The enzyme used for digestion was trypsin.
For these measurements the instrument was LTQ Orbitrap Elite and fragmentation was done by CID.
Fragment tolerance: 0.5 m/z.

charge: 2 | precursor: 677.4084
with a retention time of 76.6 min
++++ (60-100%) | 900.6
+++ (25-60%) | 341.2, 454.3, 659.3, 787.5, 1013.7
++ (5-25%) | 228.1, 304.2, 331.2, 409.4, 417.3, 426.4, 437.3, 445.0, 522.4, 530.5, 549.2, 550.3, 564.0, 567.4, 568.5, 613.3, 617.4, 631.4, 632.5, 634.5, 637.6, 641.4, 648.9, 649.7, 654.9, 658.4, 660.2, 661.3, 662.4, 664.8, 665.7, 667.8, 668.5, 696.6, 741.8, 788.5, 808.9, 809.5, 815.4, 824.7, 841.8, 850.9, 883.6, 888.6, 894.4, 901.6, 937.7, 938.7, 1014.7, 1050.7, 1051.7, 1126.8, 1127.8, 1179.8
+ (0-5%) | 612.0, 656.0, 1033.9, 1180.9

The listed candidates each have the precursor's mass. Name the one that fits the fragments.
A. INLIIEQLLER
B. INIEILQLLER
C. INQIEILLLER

Answer: A, INLIIEQLLER. b and y ions with a match: 18 for A, 14 for B and 10 for C.

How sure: confident
Identified fragments: y2 (304.2); y3 (417.3); y4 (530.5); y5 (658.4); y6 (787.5); y7 (900.6); y8 (1013.7); y9 (1126.8); y9 2+ (564.0); b2 (228.1); b3 (341.2); b4 (454.3); b5 (567.4); b6 (696.6); b7 (824.7); b8 (937.7); b9 (1050.7); b10 (1179.8); y5-NH3 (641.4); y7-NH3 (883.6); b4-NH3 (437.3); a4 (426.4); b5 iso1 (568.5); y6 iso1 (788.5); y7 iso1 (901.6); b8 iso1 (938.7); y8 iso1 (1014.7); b9 iso1 (1051.7); y9 iso1 (1127.8); b10 iso1 (1180.9)